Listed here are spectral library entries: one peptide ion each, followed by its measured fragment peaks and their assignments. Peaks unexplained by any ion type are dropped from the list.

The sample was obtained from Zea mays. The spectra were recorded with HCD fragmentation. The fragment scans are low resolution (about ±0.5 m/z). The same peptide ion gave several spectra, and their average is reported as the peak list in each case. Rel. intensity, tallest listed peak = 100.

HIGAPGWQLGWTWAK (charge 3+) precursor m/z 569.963
251.2 27 b2
308.2 9 b3
404.3 28 y3
458.3 4 b5-H2O
505.4 41 y4
533.4 100 b6
534.3 22 b6 13C
691.5 29 y5
748.5 81 y6
749.5 26 y6 13C
847.5 37 b8
861.5 53 y7
862.5 19 y7 13C
972.6 16 y8-NH3
Match probability: 99%

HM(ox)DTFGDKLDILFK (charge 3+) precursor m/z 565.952
110.2 38 immonium H
120.1 100 immonium F
129.1 98 y1-H2O
147.0 56 y1
204.1 12 y3^2+
285.1 16 b2
294.2 59 y2
400.1 14 b3
439.0 11 y7^2+
501.1 19 b4
520.2 18 y4 or y13^3+
560.2 12 p-H2O^3+
588.7 41 b10^2+
598.4 10 y10^2+
635.4 24 y5
636.4 11 y5 13C
645.3 23 b11^2+
649.1 12 y11^2+
705.2 20 b6
748.4 31 y6
820.3 24 b7
821.3 10 b7 13C
Match probability: 99%